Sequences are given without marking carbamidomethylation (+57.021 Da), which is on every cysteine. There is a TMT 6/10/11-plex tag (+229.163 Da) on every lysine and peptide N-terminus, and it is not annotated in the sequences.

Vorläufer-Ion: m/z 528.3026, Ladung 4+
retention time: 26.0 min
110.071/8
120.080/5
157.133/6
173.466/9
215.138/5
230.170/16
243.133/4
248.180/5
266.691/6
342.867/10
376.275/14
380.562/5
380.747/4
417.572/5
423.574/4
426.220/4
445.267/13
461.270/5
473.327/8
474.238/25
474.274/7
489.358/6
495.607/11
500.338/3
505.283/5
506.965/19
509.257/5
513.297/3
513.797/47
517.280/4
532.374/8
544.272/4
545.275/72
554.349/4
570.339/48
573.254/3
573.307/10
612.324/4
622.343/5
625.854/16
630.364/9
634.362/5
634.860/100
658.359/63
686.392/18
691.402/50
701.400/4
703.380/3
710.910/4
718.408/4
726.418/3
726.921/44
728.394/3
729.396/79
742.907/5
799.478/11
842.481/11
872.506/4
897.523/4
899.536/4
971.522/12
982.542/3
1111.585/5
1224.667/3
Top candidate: EDALAIEIHELDRK
Match probability: 99%
Competing matches: none
Modifications: only the fixed ones | Formula: C87[13C]8H158N22[15N]2O29 | Theoretical neutral mass: 2109.1836 Da | Mass error: -1.1 ppm | Bond coverage: 11 of 13 | Protein: Integral membrane protein (CTHT_0037360, G0S7X7) | Protein positions: 39-52 | Neutral mass: 2109.181 Da
Peak assignments:
ion	m/z
H immonium	110.071
internal IE-CO	215.138
intact tag	230.170
internal IE	243.133
y2^2	266.691
y6^3	342.867
y1	376.275
y7^3	380.562
y4^2	380.747
y8^3	423.574
y5^2	445.267
y9^3	461.270
b2	474.238
y6-NH3^2	505.283
y6^2	513.797
a3	517.280
y2	532.374
b3	545.275
y7^2	570.339
y8-H2O^2	625.854
a4	630.364
y8^2	634.860
b4	658.359
y9^2	691.402
a5	701.400
y10-NH3^2	718.408
y10^2	726.921
b5	729.396
b6	842.481
y5-NH3	872.506
b7	971.522

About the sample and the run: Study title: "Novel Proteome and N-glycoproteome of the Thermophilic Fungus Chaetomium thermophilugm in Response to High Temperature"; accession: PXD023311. The biological source of the sample is Thermochaetoides thermophila. Experimental condition: strain: CGMCC 3.17990; material: mycelium; medium: CCM medium; time: 3 days growth; temperature: 30, 50 and 55 °C mixed in one TMT set; fraction: 8. The proteins were cleaved with trypsin. MS2 spectra: HCD, acquired on Q Exactive Plus.